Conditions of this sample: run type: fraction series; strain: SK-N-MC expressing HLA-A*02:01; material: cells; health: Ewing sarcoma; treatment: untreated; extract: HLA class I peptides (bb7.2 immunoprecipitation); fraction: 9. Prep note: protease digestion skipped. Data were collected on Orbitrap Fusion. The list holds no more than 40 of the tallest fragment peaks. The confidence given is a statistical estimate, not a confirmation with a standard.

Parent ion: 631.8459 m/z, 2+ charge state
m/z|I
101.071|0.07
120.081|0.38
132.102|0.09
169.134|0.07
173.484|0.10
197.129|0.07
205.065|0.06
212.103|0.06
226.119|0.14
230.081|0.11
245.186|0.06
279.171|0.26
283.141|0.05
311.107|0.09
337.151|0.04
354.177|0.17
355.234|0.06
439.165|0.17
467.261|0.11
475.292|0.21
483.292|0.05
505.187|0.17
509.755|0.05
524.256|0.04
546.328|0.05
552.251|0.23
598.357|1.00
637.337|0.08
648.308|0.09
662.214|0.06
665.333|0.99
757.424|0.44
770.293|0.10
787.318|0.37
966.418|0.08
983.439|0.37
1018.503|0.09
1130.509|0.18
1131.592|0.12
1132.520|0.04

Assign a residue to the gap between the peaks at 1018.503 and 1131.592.
The gap is 113.089, which matches leucine or isoleucine (L/I), residue mass 113.084.

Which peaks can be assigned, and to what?
132.102 (y1) | 245.186 (y2) | 598.357 (y5) | 311.107 (b2) | 439.165 (b3) | 552.251 (b4) | 665.333 (b5) | 1018.503 (b8) | 1131.592 (b9) | 355.234 (y3-H2O) | 483.292 (y4-H2O) | 648.308 (b5-NH3) | 524.256 (a4) | 637.337 (a5) | 226.119 (internal-PQ) | 354.177 (internal-PQQ) | 467.261 (internal-IPQQ) | 101.071 (imm(Q))

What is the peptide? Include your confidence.
#1 YM(+15.99)QLIPQQLL - 99%

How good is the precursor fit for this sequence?
Error in ppm: +2.5 (calculated m/z 631.8443).